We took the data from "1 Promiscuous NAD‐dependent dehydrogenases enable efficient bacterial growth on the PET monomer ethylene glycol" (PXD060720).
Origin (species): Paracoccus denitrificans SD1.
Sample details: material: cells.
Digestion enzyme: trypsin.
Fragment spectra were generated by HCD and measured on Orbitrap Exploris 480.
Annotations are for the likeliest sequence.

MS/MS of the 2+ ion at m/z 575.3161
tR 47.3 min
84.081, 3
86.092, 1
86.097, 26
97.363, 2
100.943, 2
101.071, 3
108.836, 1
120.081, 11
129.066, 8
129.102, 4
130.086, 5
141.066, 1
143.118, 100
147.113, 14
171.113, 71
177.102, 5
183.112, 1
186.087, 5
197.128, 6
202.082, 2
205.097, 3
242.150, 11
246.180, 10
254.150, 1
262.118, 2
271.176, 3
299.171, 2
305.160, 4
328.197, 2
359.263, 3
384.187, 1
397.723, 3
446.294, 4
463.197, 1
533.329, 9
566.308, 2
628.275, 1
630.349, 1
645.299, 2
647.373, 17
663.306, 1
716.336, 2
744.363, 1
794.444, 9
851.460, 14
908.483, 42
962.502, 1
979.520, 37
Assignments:
147.113  y1
246.180  y2
359.263  y3
446.294  y4
533.329  y5
647.373  y6
794.444  y7
397.723  y7^2
851.460  y8
908.483  y9
979.520  y10
171.113  b2
242.150  b3
299.171  b4
129.102  y1-18
130.086  y1-17
630.349  y6-17
962.502  y10-17
143.118  a2
271.176  a4
566.308  parent-18^2
101.071  internal-AG-28
129.066  internal-AG
177.102  internal-GF-28
186.087  internal-AGG
202.082  internal-NS
205.097  internal-GF
262.118  internal-FN
84.081  immonium K-17
86.097  immonium L/I
120.081  immonium F
Peptide call: GLAGGFNSSIVK - 99%
PTMs: none
Molecular formula: C51H84N14O16
Calculated mass: 1148.6190 Da
Precursor error: -1.2 ppm
Matched intensity: 93%
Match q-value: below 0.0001
From protein: ATP synthase gamma chain (atpG, A1B8N9)
Protein positions: 89-100